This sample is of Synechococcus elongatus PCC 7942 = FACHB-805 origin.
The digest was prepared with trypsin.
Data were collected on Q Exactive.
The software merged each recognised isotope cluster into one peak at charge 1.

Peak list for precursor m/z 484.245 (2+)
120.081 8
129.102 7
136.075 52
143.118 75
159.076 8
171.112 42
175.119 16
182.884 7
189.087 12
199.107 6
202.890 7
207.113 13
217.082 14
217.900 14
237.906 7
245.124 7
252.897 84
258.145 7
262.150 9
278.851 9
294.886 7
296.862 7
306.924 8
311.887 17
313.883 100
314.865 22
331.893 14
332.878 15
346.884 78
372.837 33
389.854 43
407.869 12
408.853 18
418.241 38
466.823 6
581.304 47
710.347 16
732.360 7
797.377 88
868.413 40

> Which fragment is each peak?
- 136.075: imm Y
- 143.118: a2
- 159.076: int(AS)
- 171.112: b2
- 175.119: y1
- 189.087: int(SE-28)
- 217.082: int(SE)
- 245.124: y2-17
- 258.145: b3
- 262.150: y2
- 418.241: y4
- 581.304: y5
- 710.347: y6
- 797.377: y7
- 868.413: y8

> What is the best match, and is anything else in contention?
- VASEYGVSR: 99%

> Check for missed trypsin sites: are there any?
No site was missed.